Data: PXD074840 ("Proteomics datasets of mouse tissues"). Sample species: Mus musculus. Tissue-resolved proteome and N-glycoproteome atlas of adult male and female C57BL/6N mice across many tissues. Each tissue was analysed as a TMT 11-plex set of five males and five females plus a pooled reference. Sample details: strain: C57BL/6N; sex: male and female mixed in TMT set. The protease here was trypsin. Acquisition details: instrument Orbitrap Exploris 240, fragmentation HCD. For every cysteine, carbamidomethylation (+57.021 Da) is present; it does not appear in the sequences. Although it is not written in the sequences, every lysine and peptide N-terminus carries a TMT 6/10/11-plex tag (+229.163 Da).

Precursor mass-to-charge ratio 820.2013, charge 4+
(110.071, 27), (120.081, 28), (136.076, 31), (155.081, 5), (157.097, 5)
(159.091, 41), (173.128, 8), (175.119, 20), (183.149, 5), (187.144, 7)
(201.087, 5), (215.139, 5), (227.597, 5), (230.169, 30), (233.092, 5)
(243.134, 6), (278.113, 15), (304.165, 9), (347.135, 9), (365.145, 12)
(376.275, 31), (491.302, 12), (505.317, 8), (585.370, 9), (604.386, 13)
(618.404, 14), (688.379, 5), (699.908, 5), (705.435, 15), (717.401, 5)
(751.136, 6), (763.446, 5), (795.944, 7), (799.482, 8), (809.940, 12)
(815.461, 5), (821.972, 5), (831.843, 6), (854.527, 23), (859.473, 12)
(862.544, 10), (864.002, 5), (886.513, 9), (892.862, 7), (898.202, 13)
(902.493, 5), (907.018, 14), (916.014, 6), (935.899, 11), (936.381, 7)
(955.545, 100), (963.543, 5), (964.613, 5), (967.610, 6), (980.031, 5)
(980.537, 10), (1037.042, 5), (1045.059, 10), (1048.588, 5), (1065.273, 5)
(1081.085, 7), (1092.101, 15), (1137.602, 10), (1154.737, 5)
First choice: RKEPSFDNWVIEEANWLTLDK (99%)
Error: +0.3 ppm | Bond coverage: 10 of 20 | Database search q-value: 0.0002
Assignments:
120.081	immonium F
159.091	immonium W
230.169	intact tag
376.275	y1
491.302	y2
604.386	y3
705.435	y4
809.940	b9++
859.473	b10++
907.018	b11-H2O++
916.014	b11++
980.537	b12++
1045.059	b13++
1137.602	b15++